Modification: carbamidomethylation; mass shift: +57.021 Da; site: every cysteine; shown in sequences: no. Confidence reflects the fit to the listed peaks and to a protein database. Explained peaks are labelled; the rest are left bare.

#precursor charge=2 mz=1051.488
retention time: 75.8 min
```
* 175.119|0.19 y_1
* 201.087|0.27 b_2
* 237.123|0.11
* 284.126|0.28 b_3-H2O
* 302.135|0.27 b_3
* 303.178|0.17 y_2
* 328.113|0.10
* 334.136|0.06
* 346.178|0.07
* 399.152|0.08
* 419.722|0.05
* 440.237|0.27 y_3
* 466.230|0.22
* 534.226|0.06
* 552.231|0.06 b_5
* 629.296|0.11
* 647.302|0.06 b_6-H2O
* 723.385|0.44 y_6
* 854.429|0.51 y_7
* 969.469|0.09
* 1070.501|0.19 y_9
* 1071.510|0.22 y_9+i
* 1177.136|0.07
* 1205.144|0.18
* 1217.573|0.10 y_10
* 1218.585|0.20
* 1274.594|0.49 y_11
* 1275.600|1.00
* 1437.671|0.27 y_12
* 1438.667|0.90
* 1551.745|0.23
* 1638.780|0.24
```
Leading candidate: AETYSLYGFTDMPSVHQR, probability 99%
Matched intensity: 50%
Bond coverage: 12 of 17
Neutral mass: 2100.961 Da

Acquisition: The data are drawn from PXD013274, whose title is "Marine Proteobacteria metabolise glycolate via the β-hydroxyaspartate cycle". Taxon: Paracoccus denitrificans PD1222. Conditions of this sample: strain: PD1222; material: cells; time: mid-exponential phase; extract: SDS lysate, tryptic peptides (SP3). Peptides were produced with trypsin as the protease. MS used: Q Exactive.